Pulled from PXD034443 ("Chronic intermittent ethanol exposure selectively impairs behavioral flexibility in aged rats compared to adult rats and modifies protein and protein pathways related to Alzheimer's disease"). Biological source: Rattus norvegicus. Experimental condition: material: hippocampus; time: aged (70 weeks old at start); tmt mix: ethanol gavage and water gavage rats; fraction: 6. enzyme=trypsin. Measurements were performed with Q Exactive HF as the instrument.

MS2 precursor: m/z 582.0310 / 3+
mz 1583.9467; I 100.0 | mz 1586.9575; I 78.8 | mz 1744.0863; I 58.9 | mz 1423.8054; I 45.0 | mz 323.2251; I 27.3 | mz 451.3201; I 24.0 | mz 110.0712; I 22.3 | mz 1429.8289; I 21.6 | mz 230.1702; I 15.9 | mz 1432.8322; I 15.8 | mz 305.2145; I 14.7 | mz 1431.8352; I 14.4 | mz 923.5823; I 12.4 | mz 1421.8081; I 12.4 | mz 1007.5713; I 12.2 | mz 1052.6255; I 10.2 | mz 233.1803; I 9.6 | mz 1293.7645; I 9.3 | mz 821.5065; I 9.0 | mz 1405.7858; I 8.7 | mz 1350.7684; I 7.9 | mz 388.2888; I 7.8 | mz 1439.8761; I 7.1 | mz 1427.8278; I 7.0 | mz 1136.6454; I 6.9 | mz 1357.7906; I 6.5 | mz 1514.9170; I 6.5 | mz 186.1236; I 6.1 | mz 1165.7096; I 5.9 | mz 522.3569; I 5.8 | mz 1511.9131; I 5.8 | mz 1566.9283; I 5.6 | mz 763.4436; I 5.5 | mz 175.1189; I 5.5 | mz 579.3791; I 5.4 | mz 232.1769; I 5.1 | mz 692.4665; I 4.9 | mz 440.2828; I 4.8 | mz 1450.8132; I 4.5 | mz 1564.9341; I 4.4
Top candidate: (tmtpro)-K(tmtpro)ADELQK(tmtpro) 0.75; or (tmtpro)-K(tmtpro)DAEIQK(tmtpro) 0.10
More than one peptide fits the precursor and some of the fragments.
Precursor neutral mass: 1743.071 Da
Fragment ions for the first candidate:
mz 1583.9467; I 100.0; annotation unassigned | mz 1586.9575; I 78.8; annotation unassigned | mz 1744.0863; I 58.9; annotation prec | mz 1423.8054; I 45.0; annotation unassigned | mz 323.2251; I 27.3; annotation unassigned | mz 451.3201; I 24.0; annotation y1 | mz 110.0712; I 22.3; annotation unassigned | mz 1429.8289; I 21.6; annotation unassigned | mz 230.1702; I 15.9; annotation unassigned | mz 1432.8322; I 15.8; annotation unassigned | mz 305.2145; I 14.7; annotation cleaved tag | mz 1431.8352; I 14.4; annotation unassigned | mz 923.5823; I 12.4; annotation b3 | mz 1421.8081; I 12.4; annotation unassigned | mz 1007.5713; I 12.2; annotation y6 | mz 1052.6255; I 10.2; annotation b4 | mz 233.1803; I 9.6; annotation unassigned | mz 1293.7645; I 9.3; annotation b6 | mz 821.5065; I 9.0; annotation y4 | mz 1405.7858; I 8.7; annotation unassigned | mz 1350.7684; I 7.9; annotation unassigned | mz 388.2888; I 7.8; annotation unassigned | mz 1439.8761; I 7.1; annotation unassigned | mz 1427.8278; I 7.0; annotation unassigned | mz 1136.6454; I 6.9; annotation unassigned | mz 1357.7906; I 6.5; annotation unassigned | mz 1514.9170; I 6.5; annotation unassigned | mz 186.1236; I 6.1; annotation unassigned | mz 1165.7096; I 5.9; annotation b5 | mz 522.3569; I 5.8; annotation unassigned | mz 1511.9131; I 5.8; annotation unassigned | mz 1566.9283; I 5.6; annotation unassigned | mz 763.4436; I 5.5; annotation unassigned | mz 175.1189; I 5.5; annotation unassigned | mz 579.3791; I 5.4; annotation y2 | mz 232.1769; I 5.1; annotation unassigned | mz 692.4665; I 4.9; annotation y3 | mz 440.2828; I 4.8; annotation unassigned | mz 1450.8132; I 4.5; annotation unassigned | mz 1564.9341; I 4.4; annotation unassigned